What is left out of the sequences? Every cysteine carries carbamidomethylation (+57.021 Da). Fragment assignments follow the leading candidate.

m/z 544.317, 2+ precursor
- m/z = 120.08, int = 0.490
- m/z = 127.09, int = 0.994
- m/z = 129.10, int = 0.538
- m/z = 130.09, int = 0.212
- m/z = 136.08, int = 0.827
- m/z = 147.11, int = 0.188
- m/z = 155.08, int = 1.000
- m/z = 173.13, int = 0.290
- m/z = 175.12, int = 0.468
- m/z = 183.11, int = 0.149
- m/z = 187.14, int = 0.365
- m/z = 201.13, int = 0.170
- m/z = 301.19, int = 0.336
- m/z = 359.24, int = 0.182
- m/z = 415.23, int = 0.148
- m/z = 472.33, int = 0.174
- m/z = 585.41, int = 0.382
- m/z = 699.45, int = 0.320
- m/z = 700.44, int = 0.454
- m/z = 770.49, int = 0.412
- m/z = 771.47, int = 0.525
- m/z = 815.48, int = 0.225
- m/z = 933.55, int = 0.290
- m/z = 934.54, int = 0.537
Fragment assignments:
ion	m/z
y1+	175.12
y3+	359.24
y4+	472.33
y5+	585.41
y6+	699.45
y7+	770.49
y8+	933.55
b2+	155.08
a2+	127.09
Y immonium	136.08
Rank 1: GPYANLIAIR
Match probability: 0.99
Modified residues: none
Calculated monoisotopic mass: 1086.6186 Da
Explained intensity: 52%
Bonds covered: 7 of 9
Source protein: DL-methionine transporter subunit periplasmic-binding component of ABC superfamily (metQ, Q1LQF4)
Protein positions: 218-227
Protein's organism: Cupriavidus metallidurans
Order not shown by the fragments: G1-P2, A8-I9

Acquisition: Sample species: Cupriavidus metallidurans CH34. Conditions of this sample: medium: Tris-buffered mineral salt medium with sodium gluconate. enzyme=trypsin. The instrument in this experiment was Orbitrap Exploris 480; ions were fragmented by HCD.